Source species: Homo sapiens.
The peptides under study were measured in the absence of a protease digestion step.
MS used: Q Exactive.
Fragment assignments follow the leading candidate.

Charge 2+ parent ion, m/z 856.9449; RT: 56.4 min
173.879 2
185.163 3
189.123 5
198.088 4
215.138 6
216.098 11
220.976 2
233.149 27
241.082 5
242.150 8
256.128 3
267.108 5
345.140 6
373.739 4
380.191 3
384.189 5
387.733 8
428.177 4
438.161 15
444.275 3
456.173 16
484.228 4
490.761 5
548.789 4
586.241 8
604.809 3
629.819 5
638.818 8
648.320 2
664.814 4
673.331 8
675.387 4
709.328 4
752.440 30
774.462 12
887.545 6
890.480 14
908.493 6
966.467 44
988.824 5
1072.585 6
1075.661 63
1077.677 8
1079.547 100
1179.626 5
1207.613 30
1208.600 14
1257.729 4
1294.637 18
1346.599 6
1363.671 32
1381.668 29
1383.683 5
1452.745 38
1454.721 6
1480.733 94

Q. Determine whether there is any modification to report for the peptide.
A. Yes - cyclisation to pyroglutamate on the N-terminus.

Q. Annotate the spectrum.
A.
int. SQ-H2O 198.088
y2-H2O 215.138
int. SQ 216.098
y2 233.149
b2 241.082
int. LQ 242.150
int. ESQ 345.140
a4 428.177
b4-H2O 438.161
b4 456.173
b12-H2O²⁺ 638.818
b6 709.328
b9 966.467
b10 1079.547
b11 1207.613
y12 1257.729
b12 1294.637
b13-H2O 1363.671
b13 1381.668
a14 1452.745
b14 1480.733

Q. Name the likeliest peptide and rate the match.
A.
1) [-17.0265]-QESQPRSGLLQSSVIT (confidence 99%)

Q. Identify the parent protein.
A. Serine incorporator 1 (SERINC1, Q9NRX5), residues 253 to 268.